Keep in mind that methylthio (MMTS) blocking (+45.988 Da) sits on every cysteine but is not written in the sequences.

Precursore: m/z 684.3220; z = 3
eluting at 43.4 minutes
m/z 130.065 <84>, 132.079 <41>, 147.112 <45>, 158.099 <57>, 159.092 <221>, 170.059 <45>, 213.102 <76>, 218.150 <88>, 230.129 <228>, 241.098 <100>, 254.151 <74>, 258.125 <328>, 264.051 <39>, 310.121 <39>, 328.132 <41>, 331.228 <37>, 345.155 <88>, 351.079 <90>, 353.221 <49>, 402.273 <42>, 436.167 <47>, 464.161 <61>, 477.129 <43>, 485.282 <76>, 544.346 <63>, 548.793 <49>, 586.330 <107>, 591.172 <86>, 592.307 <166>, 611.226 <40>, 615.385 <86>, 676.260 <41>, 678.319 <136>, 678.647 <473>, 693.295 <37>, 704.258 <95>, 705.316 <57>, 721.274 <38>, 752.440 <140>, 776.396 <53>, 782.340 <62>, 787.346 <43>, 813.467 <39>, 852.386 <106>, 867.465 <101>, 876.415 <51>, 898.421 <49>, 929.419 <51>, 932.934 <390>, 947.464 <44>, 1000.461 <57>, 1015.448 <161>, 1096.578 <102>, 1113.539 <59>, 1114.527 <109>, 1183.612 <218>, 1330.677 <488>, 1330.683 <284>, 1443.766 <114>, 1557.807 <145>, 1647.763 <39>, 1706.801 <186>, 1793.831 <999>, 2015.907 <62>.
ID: WASCNIFSTQDHAAAAIAK, near certain, 99%
Modifications: only the fixed ones | Theoretical neutral mass: 2049.9401 Da | Precursor mass error: +2.0 ppm | Bond coverage: 16 of 18 | Order not fixed by the main ion series: T9-Q10
Annotation:
- 147.112: y1
- 159.092: imm(W)
- 218.150: y2
- 230.129: a2
- 258.125: b2
- 264.051: internal CN
- 331.228: y3
- 345.155: b3
- 351.079: internal SCN
- 402.273: y4
- 464.161: internal SCNI
- 544.346: y6
- 548.793: y11^2+
- 591.172: b5-NH3
- 592.307: y12^2+
- 615.385: y7
- 678.319: precursor-H2O^3+
- 678.647: precursor-NH3^3+
- 693.295: a6
- 704.258: b6-NH3
- 721.274: b6
- 752.440: y8
- 867.465: y9
- 932.934: y18^2+
- 1096.578: y11
- 1183.612: y12
- 1330.677: y13
- 1443.766: y14
- 1557.807: y15
- 1706.801: y16
- 1793.831: y17

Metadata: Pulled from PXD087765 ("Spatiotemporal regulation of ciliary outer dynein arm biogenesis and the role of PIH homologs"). Material from Trypanosoma brucei was analysed. Sample conditions: genotype: PIH1D1 RNAi knockdown. Peptides were produced with trypsin as the protease. What were the spectra measured on? TripleTOF 5600.